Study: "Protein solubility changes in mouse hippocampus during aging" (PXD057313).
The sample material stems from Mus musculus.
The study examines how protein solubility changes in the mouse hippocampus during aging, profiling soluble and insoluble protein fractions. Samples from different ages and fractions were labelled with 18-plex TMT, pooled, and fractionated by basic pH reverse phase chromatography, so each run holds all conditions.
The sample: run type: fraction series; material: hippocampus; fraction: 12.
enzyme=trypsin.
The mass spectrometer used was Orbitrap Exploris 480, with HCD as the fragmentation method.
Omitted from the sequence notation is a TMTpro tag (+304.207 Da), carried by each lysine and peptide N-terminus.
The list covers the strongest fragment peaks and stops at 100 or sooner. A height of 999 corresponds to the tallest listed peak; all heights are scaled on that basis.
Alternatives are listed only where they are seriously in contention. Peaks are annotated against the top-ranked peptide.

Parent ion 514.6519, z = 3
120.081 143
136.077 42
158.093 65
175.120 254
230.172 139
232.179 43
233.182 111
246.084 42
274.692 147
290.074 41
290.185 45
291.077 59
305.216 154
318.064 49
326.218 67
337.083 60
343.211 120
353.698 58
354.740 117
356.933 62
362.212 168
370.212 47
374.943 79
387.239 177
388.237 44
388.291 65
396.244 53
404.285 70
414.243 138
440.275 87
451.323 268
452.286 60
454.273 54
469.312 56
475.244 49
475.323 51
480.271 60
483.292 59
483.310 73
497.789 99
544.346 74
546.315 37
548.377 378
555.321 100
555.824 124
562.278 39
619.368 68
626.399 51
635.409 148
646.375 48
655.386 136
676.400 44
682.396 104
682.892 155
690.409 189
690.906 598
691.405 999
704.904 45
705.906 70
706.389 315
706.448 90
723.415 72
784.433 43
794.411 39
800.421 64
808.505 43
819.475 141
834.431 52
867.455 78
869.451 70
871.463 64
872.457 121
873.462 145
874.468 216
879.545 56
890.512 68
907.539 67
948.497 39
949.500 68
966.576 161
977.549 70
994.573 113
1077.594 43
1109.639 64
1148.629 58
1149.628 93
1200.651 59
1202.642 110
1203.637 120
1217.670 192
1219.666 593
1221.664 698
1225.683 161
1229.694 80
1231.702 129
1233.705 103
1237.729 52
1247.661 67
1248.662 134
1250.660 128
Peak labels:
m/z 451.323: y1 +K
m/z 548.377: y2 +P
m/z 274.692: y2^2
m/z 635.409: y3 +S
m/z 706.448: y4 +A
m/z 452.286: b1 +F
m/z 723.415: b3 +RD
m/z 362.212: b3^2
m/z 907.539: b5 +IA
m/z 454.273: b5^2
m/z 994.573: b6 +S
m/z 497.789: b6^2
m/z 546.315: b7^2 +P
m/z 706.389: b3-NH3
m/z 353.698: b3-NH3^2
m/z 819.475: b4-NH3
m/z 890.512: b5-NH3
m/z 977.549: b6-NH3
m/z 879.545: a5
m/z 966.576: a6
m/z 120.081: F immonium
m/z 305.216: tag ion
Leading candidate: FRDIASPK
Estimated confidence: 99%
Formula: C58[13C]14H118N14[15N]4O18
Error: +7.5 ppm
Share of listed intensity explained: 24%
Source protein: Cartilage acidic protein 1 (Crtac1, Q8R555)
Location: 332-339
Protein's organism: Mus musculus
Observed mass: 1540.934 Da
Order not fixed by the main ion series: R2-D3